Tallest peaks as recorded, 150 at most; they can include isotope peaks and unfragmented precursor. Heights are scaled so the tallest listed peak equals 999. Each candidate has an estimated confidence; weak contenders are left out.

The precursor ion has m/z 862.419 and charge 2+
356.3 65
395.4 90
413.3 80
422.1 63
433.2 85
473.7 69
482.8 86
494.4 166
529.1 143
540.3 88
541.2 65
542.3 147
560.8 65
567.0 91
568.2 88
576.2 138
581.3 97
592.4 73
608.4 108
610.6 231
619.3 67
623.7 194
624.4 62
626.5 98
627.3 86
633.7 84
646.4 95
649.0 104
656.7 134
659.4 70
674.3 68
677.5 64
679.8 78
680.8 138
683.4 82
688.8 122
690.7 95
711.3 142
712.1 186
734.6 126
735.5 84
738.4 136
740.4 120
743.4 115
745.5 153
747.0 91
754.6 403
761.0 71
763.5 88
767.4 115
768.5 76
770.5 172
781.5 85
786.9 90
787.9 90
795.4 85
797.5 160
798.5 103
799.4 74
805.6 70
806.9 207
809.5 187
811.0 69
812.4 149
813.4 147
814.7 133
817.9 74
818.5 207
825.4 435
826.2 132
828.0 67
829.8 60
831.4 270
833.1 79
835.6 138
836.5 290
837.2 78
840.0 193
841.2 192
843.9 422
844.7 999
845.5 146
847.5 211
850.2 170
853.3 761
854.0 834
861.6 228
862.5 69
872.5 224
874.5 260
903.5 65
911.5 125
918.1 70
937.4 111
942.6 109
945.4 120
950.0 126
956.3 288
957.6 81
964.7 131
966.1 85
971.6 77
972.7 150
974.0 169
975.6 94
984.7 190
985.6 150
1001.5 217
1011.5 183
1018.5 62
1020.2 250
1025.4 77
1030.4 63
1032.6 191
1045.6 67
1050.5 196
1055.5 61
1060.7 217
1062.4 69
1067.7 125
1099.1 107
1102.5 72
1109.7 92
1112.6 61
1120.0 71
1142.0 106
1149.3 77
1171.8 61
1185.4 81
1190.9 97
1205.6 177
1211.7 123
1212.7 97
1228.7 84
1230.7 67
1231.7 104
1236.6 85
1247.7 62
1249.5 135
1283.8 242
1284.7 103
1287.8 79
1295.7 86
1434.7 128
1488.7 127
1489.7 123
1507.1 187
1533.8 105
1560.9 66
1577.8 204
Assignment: ESSHGQNITFEYIAK, probability 99%
Modified residues: none
Chemical formula: C76H114N20O26
Theoretical neutral mass: 1722.8213 Da
Backbone bonds with an ion: 7 of 14
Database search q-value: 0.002
Annotated peaks:
y4	494.4
y6	770.5
y8	984.7
y11	1283.8
y13^2+	754.6
b6	626.5
b7	740.4
b11	1230.7
b14	1577.8
b6-18	608.4
b8-17	836.5
b9-17	937.4
b13-18	1488.7
b14-17	1560.9
a4	413.3
y8 13C	985.6
y11 13C	1284.7
b13-18 13C	1489.7

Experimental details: Sample species: Clostridioides difficile 050-P50-2011. Cells lysed by sonication in urea/thiourea/CHAPS buffer, acetone precipitation, SDS-PAGE with lanes cut into 10 slices, in-gel trypsin digestion; nanoLC (self-packed C18, 80 min acetic acid/acetonitrile gradient) on an Orbitrap Elite. The sample: material: cells (cytoplasmic proteome); genotype: wild type; treatment: low iron; dose: 0.2 µM iron; time: exponential growth phase; medium: Clostridium difficile minimal medium (CDMM). Digestion was done with trypsin. MS2 spectra: CID, acquired on LTQ Orbitrap Elite. Fragment masses are of low resolution, good to about 0.5 m/z.